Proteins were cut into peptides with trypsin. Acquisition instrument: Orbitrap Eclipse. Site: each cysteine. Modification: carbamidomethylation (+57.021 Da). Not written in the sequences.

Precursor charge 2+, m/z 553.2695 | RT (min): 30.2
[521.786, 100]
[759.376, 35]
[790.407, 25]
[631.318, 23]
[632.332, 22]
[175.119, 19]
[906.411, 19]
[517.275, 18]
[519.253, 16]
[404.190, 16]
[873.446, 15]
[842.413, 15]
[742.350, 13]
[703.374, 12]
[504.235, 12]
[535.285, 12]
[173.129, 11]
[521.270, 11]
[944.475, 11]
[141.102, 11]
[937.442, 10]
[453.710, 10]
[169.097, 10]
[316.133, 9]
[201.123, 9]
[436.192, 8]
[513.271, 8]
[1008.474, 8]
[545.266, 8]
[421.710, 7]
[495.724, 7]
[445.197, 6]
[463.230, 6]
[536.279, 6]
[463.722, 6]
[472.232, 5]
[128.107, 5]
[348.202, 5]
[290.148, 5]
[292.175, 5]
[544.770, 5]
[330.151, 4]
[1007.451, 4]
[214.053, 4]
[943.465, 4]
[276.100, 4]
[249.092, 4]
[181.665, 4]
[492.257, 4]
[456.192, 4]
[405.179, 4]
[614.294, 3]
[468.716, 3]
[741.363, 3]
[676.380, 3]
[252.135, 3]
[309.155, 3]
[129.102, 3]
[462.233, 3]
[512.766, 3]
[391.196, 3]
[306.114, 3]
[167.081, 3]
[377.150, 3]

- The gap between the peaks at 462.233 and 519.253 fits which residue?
  Delta = 57.020; match: glycine (G) (residue mass 57.021).

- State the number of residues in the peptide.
  The peptide has 11 residues.

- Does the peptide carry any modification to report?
  Yes. To report: oxidation on M3.

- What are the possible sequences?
  * PAM[Oxidation]SALGASER (firm)

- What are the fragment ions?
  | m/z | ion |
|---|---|
| 141.102 | a(2) |
| 169.097 | b(2) |
| 175.119 | y(1) |
| 252.135 | b(3)-CH4SO |
| 306.114 | internal-AM[Oxidation]S |
| 316.133 | b(3) |
| 377.150 | internal-AM[Oxidation]SA |
| 391.196 | y(3) |
| 456.192 | b(5)-H2O |
| 462.233 | y(4) |
| 519.253 | y(5) |
| 521.270 | parent-CH4SO(2+) |
| 632.332 | y(6) |
| 703.374 | y(7) |
| 790.407 | y(8) |
| 873.446 | y(9)-CH4SO |
| 937.442 | y(9) |
| 944.475 | y(10)-CH4SO |
| 1008.474 | y(10) |